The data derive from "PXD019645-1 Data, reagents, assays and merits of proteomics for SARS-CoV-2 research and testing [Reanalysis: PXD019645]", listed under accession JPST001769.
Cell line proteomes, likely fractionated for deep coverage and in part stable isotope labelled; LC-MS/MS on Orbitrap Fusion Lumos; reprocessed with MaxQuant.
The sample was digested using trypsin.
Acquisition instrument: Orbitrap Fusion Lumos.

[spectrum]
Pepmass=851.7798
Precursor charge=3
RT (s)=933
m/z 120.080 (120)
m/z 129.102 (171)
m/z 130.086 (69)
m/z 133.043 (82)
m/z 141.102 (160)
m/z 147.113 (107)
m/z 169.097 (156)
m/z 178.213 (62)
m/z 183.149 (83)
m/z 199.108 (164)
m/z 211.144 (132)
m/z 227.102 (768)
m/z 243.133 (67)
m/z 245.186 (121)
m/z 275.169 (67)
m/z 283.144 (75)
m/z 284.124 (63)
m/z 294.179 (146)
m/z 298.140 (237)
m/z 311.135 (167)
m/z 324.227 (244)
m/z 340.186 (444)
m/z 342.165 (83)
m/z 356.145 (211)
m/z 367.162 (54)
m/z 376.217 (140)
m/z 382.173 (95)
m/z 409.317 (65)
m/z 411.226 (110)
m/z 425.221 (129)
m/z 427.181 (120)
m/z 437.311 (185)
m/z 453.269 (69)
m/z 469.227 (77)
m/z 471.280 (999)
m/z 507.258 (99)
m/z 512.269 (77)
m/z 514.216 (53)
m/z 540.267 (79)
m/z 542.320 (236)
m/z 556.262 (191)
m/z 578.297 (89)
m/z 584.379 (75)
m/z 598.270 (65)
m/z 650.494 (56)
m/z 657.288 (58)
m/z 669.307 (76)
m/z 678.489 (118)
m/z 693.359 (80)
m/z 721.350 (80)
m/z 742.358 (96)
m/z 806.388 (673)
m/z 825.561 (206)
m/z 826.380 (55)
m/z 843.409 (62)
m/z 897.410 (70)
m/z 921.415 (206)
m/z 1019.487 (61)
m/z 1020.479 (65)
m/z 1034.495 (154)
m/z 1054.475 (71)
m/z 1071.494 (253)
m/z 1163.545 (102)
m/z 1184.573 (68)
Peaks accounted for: 147.113: y1; 294.179: y2; 425.221: y3; 556.262: y4; 742.358: y6; 843.409: y7; 1071.494: y9; 1184.573: y10; 678.489: b6; 825.561: b7; 129.102: y1-18; 130.086: y1-17; 826.380: y7-17; 1054.475: y9-17; 650.494: a6; 120.080: immonium F; 133.043: immonium C(cam)
Proposed peptide: KLPILIFPEGTC[Carbamidomethyl]INNTSVMMFK, probability 0.90
PTMs: carbamidomethylation on C12
Formula: C116H189N27O31S3
Calculated mass: 2552.3205 Da
Share of listed intensity explained: 21%
Backbone bonds with an ion: 10 of 21
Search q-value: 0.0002
Observed mass: 2552.318 Da
Residues whose order the peaks leave open: K1-I6, P8-C12, S17-V18